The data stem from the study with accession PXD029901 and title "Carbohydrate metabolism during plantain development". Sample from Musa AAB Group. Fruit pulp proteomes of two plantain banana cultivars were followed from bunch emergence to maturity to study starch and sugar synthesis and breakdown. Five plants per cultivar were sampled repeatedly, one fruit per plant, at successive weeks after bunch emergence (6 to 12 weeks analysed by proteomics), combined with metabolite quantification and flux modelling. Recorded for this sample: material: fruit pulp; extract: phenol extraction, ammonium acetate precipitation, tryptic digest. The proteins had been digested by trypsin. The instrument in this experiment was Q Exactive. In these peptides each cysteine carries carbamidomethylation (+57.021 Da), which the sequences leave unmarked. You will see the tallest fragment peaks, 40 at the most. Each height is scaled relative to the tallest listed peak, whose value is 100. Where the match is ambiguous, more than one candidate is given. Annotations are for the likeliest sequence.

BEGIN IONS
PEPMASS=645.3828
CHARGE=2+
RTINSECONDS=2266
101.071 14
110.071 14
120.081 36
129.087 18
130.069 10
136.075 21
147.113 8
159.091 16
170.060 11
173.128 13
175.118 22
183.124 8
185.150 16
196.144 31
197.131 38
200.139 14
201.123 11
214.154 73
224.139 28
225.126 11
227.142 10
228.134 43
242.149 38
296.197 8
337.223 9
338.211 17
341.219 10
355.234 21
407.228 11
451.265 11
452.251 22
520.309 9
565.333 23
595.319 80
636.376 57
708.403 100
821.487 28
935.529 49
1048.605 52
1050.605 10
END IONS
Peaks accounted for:
mz,ion
175.118,y1
595.319,y5
708.403,y6
821.487,y7
935.529,y8
1048.605,y9
242.149,b2
355.234,b3
224.139,b2-H2O
337.223,b3-H2O
338.211,b3-NH3
451.265,b4-H2O
452.251,b4-NH3
565.333,b5-NH3
101.071,a1
214.154,a2
636.376,precursor-H2O++
173.128,internal TV-CO
200.139,internal LN-CO
201.123,internal TV
228.134,internal LN
341.219,internal LLN
136.075,immonium Y
Leading candidate: QLLNILGTVYR (firm, 99%)
Modified residues: none | Chemical formula: C59H100N16O16 | Theoretical neutral mass: 1288.7503 Da | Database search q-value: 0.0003 | Observed mass: 1288.751 Da